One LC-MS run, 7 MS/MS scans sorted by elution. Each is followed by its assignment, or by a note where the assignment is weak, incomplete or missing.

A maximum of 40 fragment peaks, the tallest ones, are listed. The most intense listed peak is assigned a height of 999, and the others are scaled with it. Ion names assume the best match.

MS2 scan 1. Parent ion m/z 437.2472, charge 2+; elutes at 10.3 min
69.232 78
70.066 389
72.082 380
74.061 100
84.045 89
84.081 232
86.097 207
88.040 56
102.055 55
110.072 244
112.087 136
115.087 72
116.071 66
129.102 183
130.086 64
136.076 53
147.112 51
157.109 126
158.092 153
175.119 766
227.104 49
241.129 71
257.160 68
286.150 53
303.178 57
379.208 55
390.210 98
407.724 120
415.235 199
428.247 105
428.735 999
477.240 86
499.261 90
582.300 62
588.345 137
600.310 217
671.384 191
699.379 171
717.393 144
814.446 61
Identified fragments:
y1 +R	175.119
y6	588.345
y7 +E	717.393
b2 +RE	286.150
b5 +GGV	499.261
b6 +T	600.310
b7 +V	699.379
y1-H2O	157.109
y1-NH3	158.092
y2-NH3	257.160
b5-H2O++	241.129
b6-H2O	582.300
a7	671.384
p-H2O++	428.247
p-NH3++	428.735
imm V	72.082
imm T	74.061
imm E-H2O	84.045
imm E	102.055
imm R-NH3	112.087
Assignment: REGGVTVR, strong, 90%

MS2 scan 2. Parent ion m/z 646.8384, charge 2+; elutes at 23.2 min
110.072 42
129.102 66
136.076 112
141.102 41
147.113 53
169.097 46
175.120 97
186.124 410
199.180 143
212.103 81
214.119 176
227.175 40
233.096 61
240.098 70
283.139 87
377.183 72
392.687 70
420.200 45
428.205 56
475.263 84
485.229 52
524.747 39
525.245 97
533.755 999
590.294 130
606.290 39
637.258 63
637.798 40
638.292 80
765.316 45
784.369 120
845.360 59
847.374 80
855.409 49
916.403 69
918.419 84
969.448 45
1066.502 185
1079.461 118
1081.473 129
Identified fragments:
y1 +R	175.120
y5	475.263
y6 +D	590.294
y8 +HG	784.369
y8++	392.687
y9 +A	855.409
y9++	428.205
y10 +N	969.448
y10++	485.229
y11 +P	1066.502
y11++	533.755
b2 +IL	227.175
y11-H2O++	524.747
y11-NH3++	525.245
a2	199.180
internal-PN	212.103
internal-GGV	214.119
internal-PNA	283.139
internal-PNAH	420.200
imm H	110.072
Assignment: ILPNAHGDSGGVR, strong, 95%

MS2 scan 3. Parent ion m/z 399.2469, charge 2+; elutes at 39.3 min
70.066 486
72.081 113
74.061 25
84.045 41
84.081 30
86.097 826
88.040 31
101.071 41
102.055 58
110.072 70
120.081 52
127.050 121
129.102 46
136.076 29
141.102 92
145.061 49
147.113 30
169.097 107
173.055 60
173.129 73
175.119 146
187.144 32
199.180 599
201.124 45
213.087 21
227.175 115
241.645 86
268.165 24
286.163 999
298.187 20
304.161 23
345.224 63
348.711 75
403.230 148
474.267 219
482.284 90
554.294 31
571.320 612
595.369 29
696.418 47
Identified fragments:
y1 +R	175.119
y2 +E	304.161
y3 +V	403.230
y4 +A	474.267
y5 +P	571.320
y5++	286.163
b2 +LI	227.175
y5-NH3	554.294
a2	199.180
internal-PA-CO	141.102
internal-PA	169.097
internal-PAV	268.165
imm P	70.066
imm V	72.081
imm E-H2O	84.045
imm L/I	86.097
imm E	102.055
Assignment: LIPAVER, moderate, 65%; alternatively LLPAVER, very weak, 20%
The sequence fits with Ile and with Leu.

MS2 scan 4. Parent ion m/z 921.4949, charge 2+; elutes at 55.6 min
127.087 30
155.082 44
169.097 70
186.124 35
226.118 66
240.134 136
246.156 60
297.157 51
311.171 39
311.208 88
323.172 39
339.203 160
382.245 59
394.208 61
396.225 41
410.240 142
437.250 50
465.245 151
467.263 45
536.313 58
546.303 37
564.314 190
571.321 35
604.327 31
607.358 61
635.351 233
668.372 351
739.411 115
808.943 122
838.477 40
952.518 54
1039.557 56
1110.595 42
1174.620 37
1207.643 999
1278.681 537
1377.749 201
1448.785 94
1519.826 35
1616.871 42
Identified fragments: -
Assignment: none found

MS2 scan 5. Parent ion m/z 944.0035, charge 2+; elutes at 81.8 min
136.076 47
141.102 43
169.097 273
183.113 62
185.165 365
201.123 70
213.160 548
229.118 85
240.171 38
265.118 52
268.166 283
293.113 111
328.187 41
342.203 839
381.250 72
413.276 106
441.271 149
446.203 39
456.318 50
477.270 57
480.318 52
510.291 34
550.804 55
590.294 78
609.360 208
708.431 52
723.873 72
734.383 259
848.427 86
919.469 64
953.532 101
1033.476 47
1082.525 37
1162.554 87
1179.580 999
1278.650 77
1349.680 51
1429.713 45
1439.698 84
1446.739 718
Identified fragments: -
Assignment: not identified

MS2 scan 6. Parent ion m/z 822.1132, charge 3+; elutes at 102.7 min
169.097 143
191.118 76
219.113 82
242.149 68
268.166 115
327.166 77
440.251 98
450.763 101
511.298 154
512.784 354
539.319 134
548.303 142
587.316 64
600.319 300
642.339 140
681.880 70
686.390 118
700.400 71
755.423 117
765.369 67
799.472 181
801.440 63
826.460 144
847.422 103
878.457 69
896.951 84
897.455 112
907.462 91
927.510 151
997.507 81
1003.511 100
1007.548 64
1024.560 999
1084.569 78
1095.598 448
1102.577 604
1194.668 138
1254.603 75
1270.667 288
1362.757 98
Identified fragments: -
Assignment: unidentified

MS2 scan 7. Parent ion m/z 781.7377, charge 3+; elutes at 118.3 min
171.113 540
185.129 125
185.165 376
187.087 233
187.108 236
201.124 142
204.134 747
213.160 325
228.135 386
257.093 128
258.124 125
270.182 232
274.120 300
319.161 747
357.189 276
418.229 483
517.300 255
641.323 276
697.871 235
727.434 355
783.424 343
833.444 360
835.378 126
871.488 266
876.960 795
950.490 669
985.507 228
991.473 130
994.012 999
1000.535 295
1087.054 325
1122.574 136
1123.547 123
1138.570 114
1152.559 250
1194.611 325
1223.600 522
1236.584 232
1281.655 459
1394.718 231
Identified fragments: -
Assignment: unassigned

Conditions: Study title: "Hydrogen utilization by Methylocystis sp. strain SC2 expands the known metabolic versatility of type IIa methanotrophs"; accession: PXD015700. The sample was prepared from Methylocystis hydrogenophila. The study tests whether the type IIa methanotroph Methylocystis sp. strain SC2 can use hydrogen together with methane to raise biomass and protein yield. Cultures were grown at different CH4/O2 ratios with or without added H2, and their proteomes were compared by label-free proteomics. Sample conditions: strain: SC2; material: cells. Proteins were cut into peptides with trypsin. The data come from Q Exactive.